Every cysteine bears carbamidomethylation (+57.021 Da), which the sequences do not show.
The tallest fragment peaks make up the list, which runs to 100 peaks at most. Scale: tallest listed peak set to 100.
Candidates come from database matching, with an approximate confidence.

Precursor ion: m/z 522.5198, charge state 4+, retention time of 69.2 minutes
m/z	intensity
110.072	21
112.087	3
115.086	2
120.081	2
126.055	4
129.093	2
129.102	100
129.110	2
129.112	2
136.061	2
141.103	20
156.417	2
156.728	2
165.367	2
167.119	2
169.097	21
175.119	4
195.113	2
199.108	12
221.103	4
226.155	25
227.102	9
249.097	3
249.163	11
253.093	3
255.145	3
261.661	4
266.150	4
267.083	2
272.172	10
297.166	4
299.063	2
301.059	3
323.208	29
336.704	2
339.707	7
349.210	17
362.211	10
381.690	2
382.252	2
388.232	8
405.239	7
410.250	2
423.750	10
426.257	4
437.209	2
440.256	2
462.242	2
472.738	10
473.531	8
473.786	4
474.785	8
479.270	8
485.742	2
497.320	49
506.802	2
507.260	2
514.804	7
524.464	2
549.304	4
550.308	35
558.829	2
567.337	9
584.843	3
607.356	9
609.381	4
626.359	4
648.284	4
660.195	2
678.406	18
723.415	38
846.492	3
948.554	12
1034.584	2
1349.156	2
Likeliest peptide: S(ph)ARLS(ph)AKPAPPKPEPKPR
Assignment confidence: 99%
Formula: C86H149N27O29P2
Monoisotopic mass: 2086.0490 Da
Bonds covered: 10 of 17
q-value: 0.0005
From protein: High mobility group nucleosome-binding domain-containing protein 3 (HMGN3, Q15651)
Taxon: Homo sapiens
Order taken from the database: S1-K7, P15-K16
Peak assignments:
* 112.087 = imm(R-NH3)
* 129.112 = imm(R)
* 175.119 = y1
* 249.163 = y4++
* 255.145 = y2-NH3
* 266.150 = internal-PAP
* 272.172 = y2
* 297.166 = b3-H3PO4
* 323.208 = internal-PPK
* 349.210 = y9+++
* 362.211 = y6++
* 405.239 = y11+++
* 410.250 = b4-H3PO4
* 426.257 = y7++
* 472.738 = b9-H3PO4++
* 474.785 = y8++
* 497.320 = y4
* 514.804 = y9-NH3++
* 549.304 = internal-PPKPE
* 558.829 = y10++
* 607.356 = y11++
* 626.359 = y5
* 648.284 = b6-H3PO4
* 723.415 = y6
* 948.554 = y8

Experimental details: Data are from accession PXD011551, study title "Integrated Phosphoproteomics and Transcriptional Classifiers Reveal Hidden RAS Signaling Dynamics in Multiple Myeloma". In terms of species, the sample is from Homo sapiens. Phosphoproteomics of human multiple myeloma cell lines to study RAS-related signaling. Here two lines, MM.1S and AMO-1, are profiled in three biological replicates each, label-free. Cells lysed in guanidine HCl, trypsin digested, desalted on C18, phosphopeptides enriched by Fe3+-IMAC; nanoLC 3.5 h gradient on C18, Q Exactive Plus, data-dependent HCD, label-free. Digestion of the proteins employed trypsin. Fragment spectra were generated by HCD and measured on Q Exactive Plus.